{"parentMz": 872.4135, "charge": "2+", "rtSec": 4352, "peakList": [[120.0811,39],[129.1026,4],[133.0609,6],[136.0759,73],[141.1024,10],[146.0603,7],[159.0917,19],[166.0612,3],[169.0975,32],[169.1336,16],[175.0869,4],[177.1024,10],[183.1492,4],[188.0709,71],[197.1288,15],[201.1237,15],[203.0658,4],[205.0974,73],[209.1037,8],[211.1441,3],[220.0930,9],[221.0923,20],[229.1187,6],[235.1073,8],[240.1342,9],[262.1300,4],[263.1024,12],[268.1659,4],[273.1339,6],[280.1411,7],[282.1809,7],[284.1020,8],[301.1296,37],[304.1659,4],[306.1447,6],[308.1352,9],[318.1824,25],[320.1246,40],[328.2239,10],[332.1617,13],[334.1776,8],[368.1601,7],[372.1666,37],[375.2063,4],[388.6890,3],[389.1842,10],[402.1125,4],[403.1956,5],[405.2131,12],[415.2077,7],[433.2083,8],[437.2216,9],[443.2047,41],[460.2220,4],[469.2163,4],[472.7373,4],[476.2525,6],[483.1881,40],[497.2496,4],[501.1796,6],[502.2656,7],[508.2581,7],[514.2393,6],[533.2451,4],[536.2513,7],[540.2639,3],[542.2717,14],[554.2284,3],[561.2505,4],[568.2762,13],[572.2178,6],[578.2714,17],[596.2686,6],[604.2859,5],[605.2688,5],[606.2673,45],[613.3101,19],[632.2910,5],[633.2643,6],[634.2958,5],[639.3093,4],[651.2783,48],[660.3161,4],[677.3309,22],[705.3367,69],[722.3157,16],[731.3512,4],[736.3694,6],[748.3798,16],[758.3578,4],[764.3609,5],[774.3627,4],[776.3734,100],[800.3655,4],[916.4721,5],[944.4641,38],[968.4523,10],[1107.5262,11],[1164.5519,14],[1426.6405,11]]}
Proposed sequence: YHAAYVAPAYGFDLW
Confidence: very strong, 99%
Mods: none
Matched intensity: 72%
Bonds covered: 13 of 14
Species: Hermetia illucens
Order not shown by the fragments: Y1-H2
Peak annotations: {"b7": 776.37, "immonium Y": 136.08, "y1": 205.10, "b6": 705.34, "internal PAYGFD": 651.28, "b5": 606.27, "b4": 443.20, "internal YGFD": 483.19, "internal GFD": 320.12, "immonium F": 120.08, "b9": 944.46, "b3": 372.17, "b2": 301.13, "internal AP": 169.10, "y2": 318.18, "internal YG": 221.09, "immonium W": 159.09, "a5": 578.27, "a7": 748.38, "internal DL-CO": 201.12, "b11": 1164.55, "internal PAY": 332.16, "internal FD": 263.10, "internal AAYV": 405.21, "b10": 1107.53, "b13": 1426.64, "internal AP-CO": 141.10, "internal PAYG": 389.18, "y8": 968.45, "b8(2+)": 437.22, "internal APA": 240.13, "y3": 433.21, "internal AY": 235.11, "internal HA": 209.10, "internal AYV": 334.18, "internal PAYGF": 536.25, "a4": 415.21, "internal HAA": 280.14, "internal YGF": 368.16, "internal AAY": 306.14, "internal DL": 229.12, "a2": 273.13, "internal APAY": 403.20, "a9": 916.47, "y6": 800.37, "b9(2+)": 472.74, "b7-H2O": 758.36, "internal VAP": 268.17, "b7(2+)": 388.69}

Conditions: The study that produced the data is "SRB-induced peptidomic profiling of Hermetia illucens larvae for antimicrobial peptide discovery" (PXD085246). Organism: Hermetia illucens. Experimental condition: material: whole larvae; time: fifth-instar larvae, 24 h after challenge; treatment: untreated control; extract: 8 M urea lysate, ultrafiltration filtrate (peptides). The experiment did not involve protease digestion of the sample. Spectra from Q Exactive HF-X, fragmentation method HCD.